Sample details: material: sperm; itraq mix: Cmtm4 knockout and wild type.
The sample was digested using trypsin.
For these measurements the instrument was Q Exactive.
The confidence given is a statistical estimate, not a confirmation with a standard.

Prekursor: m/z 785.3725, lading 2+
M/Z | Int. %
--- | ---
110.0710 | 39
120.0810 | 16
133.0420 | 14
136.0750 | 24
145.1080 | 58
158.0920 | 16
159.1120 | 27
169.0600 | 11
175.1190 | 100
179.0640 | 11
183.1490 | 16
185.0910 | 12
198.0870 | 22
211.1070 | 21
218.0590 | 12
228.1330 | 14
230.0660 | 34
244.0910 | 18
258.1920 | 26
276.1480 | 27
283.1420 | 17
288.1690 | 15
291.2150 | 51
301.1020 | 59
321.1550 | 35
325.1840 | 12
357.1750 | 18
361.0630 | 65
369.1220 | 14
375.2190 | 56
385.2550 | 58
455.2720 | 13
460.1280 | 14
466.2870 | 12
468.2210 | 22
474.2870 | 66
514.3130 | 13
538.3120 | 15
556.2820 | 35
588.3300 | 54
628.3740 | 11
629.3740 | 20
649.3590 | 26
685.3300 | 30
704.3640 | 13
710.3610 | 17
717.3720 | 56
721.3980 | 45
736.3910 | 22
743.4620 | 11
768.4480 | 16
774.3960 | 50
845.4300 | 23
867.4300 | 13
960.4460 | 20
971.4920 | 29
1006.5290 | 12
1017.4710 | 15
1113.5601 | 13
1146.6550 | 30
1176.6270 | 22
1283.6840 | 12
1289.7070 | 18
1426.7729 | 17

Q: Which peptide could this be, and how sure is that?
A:
1. [iTRAQ4plex]-MVVNEGADGGQSVY, 99%

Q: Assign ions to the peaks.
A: 136.0750 [imm. Y], 145.1080 [whole tag], 244.0910 [int(GAD)], 276.1480 [b_1], 375.2190 [b_2], 474.2870 [b_3], 588.3300 [b_4], 717.3720 [b_5], 774.3960 [b_6], 845.4300 [b_7], 960.4460 [b_8], 1017.4710 [b_9]